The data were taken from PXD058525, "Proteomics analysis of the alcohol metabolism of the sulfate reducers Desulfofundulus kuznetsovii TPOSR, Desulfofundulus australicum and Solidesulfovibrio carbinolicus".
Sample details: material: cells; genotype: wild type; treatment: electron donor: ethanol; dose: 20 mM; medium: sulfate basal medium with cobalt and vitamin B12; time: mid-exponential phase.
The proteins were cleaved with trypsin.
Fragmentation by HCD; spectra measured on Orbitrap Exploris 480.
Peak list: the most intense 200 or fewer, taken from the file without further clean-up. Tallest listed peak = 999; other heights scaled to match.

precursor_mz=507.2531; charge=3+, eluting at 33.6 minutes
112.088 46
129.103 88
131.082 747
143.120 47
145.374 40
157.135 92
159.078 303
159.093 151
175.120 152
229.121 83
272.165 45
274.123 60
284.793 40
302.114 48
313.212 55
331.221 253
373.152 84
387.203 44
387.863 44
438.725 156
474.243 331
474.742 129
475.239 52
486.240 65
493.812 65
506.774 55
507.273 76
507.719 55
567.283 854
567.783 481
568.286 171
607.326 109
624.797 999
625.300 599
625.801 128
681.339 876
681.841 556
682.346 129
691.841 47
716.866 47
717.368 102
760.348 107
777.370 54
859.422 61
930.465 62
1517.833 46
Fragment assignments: 175.120 (y1); 331.221 (y2); 777.370 (y6); 438.725 (y7++); 474.243 (y8++); 567.283 (y9++); 624.797 (y10++); 681.339 (y11++); 716.866 (y12++); 159.078 (b2); 272.165 (b3); 313.212 (y2-H2O); 760.348 (y6-NH3); 859.422 (y7-NH3); 131.082 (a2); 229.121 (int LD); 274.123 (int DW-CO); 302.114 (int DW); 373.152 (int DWA); 486.240 (int ALDW); 112.088 (immonium R-NH3); 159.093 (immonium W); 474.742 (y8++ 13C); 475.239 (y8++ 13C2); 567.783 (y9++ 13C); 568.286 (y9++ 13C2); 625.300 (y10++ 13C); 625.801 (y10++ 13C2); 681.841 (y11++ 13C); 682.346 (y11++ 13C2)
Call: SALDWAVAEMDRR (confident)
PTMs: none | Chemical formula: C64H102N20O21S | Calculated monoisotopic mass: 1518.7249 Da | Matched intensity: 89% | Backbone bonds with an ion: 9 of 12 | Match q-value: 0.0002 | From protein: Cell division protein FtsK (C3Y92_11550, A0A4P6HL10) | Order not shown by the fragments: A8-D11